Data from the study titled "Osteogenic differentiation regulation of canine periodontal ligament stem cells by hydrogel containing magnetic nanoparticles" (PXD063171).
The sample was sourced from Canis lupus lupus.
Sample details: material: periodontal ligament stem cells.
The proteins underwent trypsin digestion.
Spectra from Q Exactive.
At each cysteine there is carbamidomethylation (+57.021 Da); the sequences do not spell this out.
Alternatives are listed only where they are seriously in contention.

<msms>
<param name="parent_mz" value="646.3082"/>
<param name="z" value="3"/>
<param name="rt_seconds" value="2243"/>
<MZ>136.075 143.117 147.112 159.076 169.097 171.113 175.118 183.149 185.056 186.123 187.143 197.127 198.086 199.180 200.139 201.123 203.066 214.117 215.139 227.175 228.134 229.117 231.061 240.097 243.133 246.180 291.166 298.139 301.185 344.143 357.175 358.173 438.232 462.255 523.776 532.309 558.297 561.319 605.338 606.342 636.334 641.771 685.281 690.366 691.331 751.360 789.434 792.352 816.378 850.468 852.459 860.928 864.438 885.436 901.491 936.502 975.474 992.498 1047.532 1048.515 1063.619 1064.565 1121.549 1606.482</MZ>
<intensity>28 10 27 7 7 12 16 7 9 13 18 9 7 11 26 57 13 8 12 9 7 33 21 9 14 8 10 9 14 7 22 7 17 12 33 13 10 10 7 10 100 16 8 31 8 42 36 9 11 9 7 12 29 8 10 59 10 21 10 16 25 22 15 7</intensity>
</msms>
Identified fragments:
147.11: y1
291.17: y3
438.23: y4
636.33: y6
751.36: y7
864.44: y8
992.50: y9
1121.55: y10
231.06: b2
344.14: b3
816.38: b8
975.47: y9-NH3
685.28: b7-H2O
203.07: a2
Candidate peptides:
#1 DDLSGTNLEQIDPTFGSK [near certain]
Mods: none | Elemental formula: C82H129N21O33 | Theoretical neutral mass: 1935.9062 Da | Precursor mass error: -1.8 ppm | Matched intensity: 30% | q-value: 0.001 | Precursor neutral mass: 1935.903 Da
Another precursor seems to contribute: DLQFVEVTDVK, 2+, precursor 646.84. Ions: b2 229.12, y2 246.18, b3 357.18, y4 462.26, y5 561.32, y6 690.37, y7 789.43, y8 936.50, y9 1064.57